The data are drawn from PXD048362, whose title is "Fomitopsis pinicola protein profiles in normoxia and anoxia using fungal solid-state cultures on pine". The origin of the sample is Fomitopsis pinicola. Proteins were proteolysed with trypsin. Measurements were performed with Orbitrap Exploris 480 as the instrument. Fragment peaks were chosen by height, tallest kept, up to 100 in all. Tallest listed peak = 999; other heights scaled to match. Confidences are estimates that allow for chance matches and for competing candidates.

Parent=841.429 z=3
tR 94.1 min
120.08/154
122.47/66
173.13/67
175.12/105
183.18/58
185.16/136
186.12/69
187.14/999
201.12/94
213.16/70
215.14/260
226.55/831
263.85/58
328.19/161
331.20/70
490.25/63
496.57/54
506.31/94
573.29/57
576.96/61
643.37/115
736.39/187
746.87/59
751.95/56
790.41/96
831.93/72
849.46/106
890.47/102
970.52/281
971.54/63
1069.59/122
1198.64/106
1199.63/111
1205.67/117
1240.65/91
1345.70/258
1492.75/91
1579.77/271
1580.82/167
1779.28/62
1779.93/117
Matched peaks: y1 +R 175.12, y4 +AFI 506.31, y5 +H 643.37, y8 +QAQ 970.52, y9 +V 1069.59, y10 +E 1198.64, y11 +F 1345.70, y12 +F 1492.75, y13++ +S 790.41, y15 +TV 1779.93, y15++ 890.47, b2 +TL 215.14, a2 187.14, internal VT-CO 173.13, internal VT 201.12, imm(F) 120.08
Sequence: TLEDANVTVSFFEVQAQHAFIR
Assignment confidence: 0.99
Molecular formula: C114H172N30O35
Cleavages seen: 11 of 21
Order not shown by the fragments: T1-L2, E3-V7, T8-V9, Q15-Q17, A19-I21